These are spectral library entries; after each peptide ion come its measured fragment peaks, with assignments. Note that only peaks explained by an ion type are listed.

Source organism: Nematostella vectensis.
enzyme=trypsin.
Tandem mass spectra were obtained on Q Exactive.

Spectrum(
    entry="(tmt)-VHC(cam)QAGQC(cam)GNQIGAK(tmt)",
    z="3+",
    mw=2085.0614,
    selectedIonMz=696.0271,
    x=[101.071, 110.071, 133.043, 186.087, 218.059, 230.169, 243.108, 289.095, 300.129, 301.242, 329.237, 332.101, 346.117, 376.274, 438.301, 447.311, 460.160, 466.296, 504.333, 598.331, 617.416, 626.326, 726.389, 728.448, 745.475, 754.384, 797.426, 825.421, 882.442, 916.537, 982.506, 993.479, 1010.501, 1076.567, 1142.531, 1170.528, 1227.550, 1313.599, 1324.570, 1341.596, 1452.627, 1469.654],
    int=[112, 21, 104, 31, 33, 192, 34, 24, 25, 43, 113, 83, 23, 206, 27, 117, 31, 196, 999, 63, 271, 147, 101, 76, 41, 343, 36, 294, 241, 50, 92, 26, 286, 31, 43, 56, 39, 21, 50, 139, 38, 40],
    ann=["immonium Q", "immonium H", "immonium C(cam)", "int. GQ", "int. C(cam)G", "intact tag", "int. NQ", "int. C(cam)Q", "int. GNQ", "a1", "b1", "int. C(cam)GN", "int. GQC(cam)", "y1", "a2", "y2", "int. QC(cam)GN", "b2", "y3", "a3", "y4", "b3", "a4", "y5-NH3", "y5", "b4", "a5", "b5", "b6", "y7", "a7", "b7-NH3", "b7", "y8", "a8", "b8", "b9", "a10", "b10-NH3", "b10", "b11-NH3", "b11"]
)
Confidence in the match: confident, 99%